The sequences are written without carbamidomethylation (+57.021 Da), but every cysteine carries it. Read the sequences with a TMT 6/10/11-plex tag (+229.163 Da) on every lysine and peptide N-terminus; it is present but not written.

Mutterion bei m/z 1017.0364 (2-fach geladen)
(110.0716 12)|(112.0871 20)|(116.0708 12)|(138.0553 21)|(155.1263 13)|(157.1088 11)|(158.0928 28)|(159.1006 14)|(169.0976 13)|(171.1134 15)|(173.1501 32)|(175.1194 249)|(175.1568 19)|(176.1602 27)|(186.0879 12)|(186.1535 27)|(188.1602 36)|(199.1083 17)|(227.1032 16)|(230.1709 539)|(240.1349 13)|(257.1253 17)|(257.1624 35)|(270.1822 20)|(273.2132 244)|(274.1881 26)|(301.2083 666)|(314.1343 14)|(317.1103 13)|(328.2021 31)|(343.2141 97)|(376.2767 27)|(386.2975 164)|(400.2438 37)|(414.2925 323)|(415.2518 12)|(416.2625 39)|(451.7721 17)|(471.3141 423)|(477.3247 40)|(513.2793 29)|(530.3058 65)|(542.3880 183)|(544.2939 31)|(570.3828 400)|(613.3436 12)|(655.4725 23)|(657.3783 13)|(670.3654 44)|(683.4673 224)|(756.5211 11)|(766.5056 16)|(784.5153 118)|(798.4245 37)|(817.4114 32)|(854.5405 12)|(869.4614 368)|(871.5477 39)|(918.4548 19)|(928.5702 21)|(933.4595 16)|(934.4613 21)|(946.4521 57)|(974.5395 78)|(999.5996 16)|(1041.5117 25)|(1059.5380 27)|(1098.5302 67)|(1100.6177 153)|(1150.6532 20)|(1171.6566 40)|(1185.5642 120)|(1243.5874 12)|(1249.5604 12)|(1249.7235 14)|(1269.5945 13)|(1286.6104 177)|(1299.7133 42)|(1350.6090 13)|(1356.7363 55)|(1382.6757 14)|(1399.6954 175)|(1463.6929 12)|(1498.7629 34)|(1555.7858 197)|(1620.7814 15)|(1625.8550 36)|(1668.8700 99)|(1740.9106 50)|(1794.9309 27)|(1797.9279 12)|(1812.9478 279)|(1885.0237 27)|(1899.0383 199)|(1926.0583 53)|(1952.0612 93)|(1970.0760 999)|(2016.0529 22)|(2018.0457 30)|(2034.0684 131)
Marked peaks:
  175.1194 y1 +R
  274.1881 y2 +V
  416.2625 y4 +AA
  530.3058 y5 +N
  933.4595 y9
  1249.5604 y13
  1350.6090 y14 +T
  1463.6929 y15 +L
  301.2083 b1 +A
  414.2925 b2 +I
  471.3141 b3 +G
  570.3828 b4 +V
  683.4673 b5 +L
  784.5153 b6 +T
  871.5477 b7 +S
  928.5702 b8 +G
  1100.6177 b10 +GD
  1171.6566 b11 +A
  1299.7133 b12 +Q
  1356.7363 b13 +G
  157.1088 y1-H2O
  158.0928 y1-NH3
  257.1624 y2-NH3
  328.2021 y3-NH3
  513.2793 y5-NH3
  613.3436 y6-CH4SO
  670.3654 y7-CH4SO
  798.4245 y8-CH4SO
  869.4614 y9-CH4SO
  1041.5117 y11-CH4SO
  1098.5302 y12-CH4SO
  1185.5642 y13-CH4SO
  1286.6104 y14-CH4SO
  1399.6954 y15-CH4SO
  1498.7629 y16-CH4SO
  1555.7858 y17-CH4SO
  1668.8700 y18-CH4SO
  766.5056 b6-H2O
  273.2132 a1
  386.2975 a2
  542.3880 a4
  655.4725 a5
  756.5211 a6
  171.1134 int(IG)
  186.0879 int(QG)
  257.1253 int(AQG)
  270.1822 int(IGV)
  317.1103 int(SGGD)
  112.0871 imm(R-NH3)
  230.1709 whole tag
Candidate: AIGVLTSGGDAQGM(ox)NAAVR
Confidence in the match: very strong, 99%
Molecular formula: C81[13C]4H146N25[15N]O29S | Calculated monoisotopic mass: 2032.0574 Da | Explained intensity: 66% | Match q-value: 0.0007

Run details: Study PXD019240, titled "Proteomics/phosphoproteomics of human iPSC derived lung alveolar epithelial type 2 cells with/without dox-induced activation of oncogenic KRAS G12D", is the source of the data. Species sampled: Homo sapiens. Experimental condition: strain: iPSC line with NKX2-1 GFP and SFTPC tdTomato reporters; material: iPSC-derived alveolar epithelial type 2 cells; genotype: doxycycline-inducible KRAS G12D in AAVS1; extract: whole proteome; tmt mix: doxycycline vs vehicle. Proteins were digested with trypsin. Mass spectrometer used: Q Exactive HF-X. Processing: isotope clusters collapsed and converted to charge 1; other peaks left as measured.